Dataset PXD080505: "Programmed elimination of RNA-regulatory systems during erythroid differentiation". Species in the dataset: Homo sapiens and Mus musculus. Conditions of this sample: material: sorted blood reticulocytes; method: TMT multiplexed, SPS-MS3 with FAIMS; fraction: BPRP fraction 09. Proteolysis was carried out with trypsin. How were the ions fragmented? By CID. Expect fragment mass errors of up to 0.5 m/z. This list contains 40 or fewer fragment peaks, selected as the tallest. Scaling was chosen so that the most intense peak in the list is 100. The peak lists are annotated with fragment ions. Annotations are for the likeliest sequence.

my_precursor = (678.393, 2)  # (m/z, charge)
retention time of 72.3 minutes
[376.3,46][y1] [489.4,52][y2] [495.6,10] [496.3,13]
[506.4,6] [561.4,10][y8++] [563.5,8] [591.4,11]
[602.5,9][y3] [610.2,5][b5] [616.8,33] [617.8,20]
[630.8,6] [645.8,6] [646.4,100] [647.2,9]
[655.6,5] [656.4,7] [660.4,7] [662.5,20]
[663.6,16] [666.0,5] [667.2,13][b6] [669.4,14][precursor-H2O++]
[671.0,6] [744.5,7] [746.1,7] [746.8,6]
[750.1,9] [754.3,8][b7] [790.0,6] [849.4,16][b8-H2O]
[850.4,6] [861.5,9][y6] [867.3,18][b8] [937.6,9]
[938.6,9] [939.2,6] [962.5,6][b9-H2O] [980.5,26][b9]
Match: AYFLDGSLLK(+229.16) - 0.99
Formula: C62[13C]4H103N12[15N]O17
Explained intensity: 40%
Bond coverage: 7 of 9